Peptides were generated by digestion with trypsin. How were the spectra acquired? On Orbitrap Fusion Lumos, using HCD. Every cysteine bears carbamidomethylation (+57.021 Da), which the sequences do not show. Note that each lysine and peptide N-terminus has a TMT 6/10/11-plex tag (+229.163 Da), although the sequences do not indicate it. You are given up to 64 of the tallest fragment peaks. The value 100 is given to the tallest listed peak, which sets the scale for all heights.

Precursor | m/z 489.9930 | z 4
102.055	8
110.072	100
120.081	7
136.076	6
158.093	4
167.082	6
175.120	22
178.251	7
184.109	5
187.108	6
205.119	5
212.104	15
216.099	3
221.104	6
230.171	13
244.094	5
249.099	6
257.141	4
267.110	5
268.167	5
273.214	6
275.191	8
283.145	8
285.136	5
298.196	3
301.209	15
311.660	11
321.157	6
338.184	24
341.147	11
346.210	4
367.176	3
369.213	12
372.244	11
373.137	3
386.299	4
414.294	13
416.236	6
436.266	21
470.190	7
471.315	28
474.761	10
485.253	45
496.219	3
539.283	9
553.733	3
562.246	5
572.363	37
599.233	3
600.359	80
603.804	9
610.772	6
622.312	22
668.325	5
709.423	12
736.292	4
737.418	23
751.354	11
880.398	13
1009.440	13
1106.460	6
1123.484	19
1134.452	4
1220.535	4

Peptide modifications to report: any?
Negative.

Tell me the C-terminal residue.
R, that is, arginine.

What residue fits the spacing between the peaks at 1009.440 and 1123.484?
The match is asparagine (N): gap 114.044, residue mass 114.043.

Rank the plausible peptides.
ALGEHPNEEEHFYR
Probability correct: 99%
Runners-up: none close

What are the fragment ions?
mz,ion
110.072,imm H
600.359,b4
485.253,y3
572.363,a4
471.315,b3
338.184,y2
737.418,b5
175.120,y1
622.312,y4
1123.484,y8
301.209,b1
212.104,int. PN
880.398,y6
230.171,cleaved tag
1009.440,y7
414.294,b2
369.213,b5²⁺
709.423,a5
751.354,y5
311.660,y4²⁺
341.147,int. PNE
474.761,b7²⁺
603.804,b9²⁺
539.283,b8²⁺
102.055,imm E
470.190,int. PNEE
120.081,imm F
321.157,y2-NH3
610.772,y9²⁺
136.076,imm Y
1106.460,y8-NH3
273.214,a1
249.099,int. EH-H2O
184.109,int. PN-CO
285.136,int. HF
562.246,y8²⁺
267.110,int. EH
244.094,int. NE
668.325,b10²⁺
1220.535,y9
158.093,y1-NH3
386.299,a2
257.141,int. HF-CO
736.292,int. PNEEEH
373.137,int. NEE
496.219,y11³⁺
216.099,int. NE-CO
367.176,y5-H2O²⁺
553.733,y8-NH3²⁺
599.233,int. PNEEE

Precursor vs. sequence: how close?
A theoretical m/z of 489.9905 puts the error at +5.1 ppm.

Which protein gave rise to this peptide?
Site-specific DNA-methyltransferase (adenine-specific) (Dhaf_0179, B8FZG4), residues 80 to 93.

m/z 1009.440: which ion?
m/z 1009.440 is identified as y7, representing the last 7 residues (EEEHFYR), charge 1+.